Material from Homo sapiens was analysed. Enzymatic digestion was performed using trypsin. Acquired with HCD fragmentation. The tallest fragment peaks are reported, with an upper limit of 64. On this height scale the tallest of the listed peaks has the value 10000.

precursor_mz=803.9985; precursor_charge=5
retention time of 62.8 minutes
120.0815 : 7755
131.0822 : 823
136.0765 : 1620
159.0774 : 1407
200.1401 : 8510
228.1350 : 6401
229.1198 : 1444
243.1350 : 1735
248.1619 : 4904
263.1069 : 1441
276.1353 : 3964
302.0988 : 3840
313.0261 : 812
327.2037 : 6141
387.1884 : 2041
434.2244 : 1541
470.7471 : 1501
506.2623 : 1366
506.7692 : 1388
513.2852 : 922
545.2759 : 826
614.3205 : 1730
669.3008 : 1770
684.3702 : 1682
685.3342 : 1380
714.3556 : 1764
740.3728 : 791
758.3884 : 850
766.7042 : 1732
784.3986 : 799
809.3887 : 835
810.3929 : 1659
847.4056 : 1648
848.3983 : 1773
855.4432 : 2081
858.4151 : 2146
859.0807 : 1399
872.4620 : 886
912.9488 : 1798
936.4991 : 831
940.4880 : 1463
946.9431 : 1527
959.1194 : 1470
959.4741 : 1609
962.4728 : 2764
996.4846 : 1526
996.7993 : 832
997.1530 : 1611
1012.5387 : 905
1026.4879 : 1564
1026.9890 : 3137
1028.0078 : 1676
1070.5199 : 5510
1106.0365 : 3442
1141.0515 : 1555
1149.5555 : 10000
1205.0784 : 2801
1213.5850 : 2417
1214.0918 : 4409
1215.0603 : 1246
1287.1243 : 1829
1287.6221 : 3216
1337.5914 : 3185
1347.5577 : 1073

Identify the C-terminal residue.
It is lysine (K).

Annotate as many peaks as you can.
y2+ 248.1619
y4+ 434.2244
y6+ 684.3702
y14++ 855.4432
y15++ 912.9488
y16++ 962.4728
y17++ 1026.9890
y18++ 1070.5199
y19++ 1106.0365
y20++ 1149.5555
y20+++ 766.7042
y21++ 1213.5850
y21+++ 809.3887
y22++ 1287.1243
y22+++ 858.4151
y26+++ 996.4846
b2+ 228.1350
b3+ 327.2037
b4+ 513.2852
b7+ 758.3884
y9-NH3+ 1026.4879
y20-NH3++ 1141.0515
y21-NH3++ 1205.0784
b7-H2O+ 740.3728
b9-H2O+ 940.4880
a2+ 200.1401
internal SA-CO 131.0822
internal SA 159.0774
internal LD 229.1198
internal FQ 276.1353
internal DGE 302.0988
internal SALD 387.1884
F immonium 120.0815
Y immonium 136.0765
y21++ isotope 1214.0918
y22++ isotope 1287.6221

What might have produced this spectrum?
NLVWTSGISALDGEFQSASEVDFYIDKDMIHIADTK (confidence 0.99)

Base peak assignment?
m/z 1149.5555 is assigned as y20++, that is, the last 20 residues (SASEVDFYIDKDMIHIADTK), charge 2+.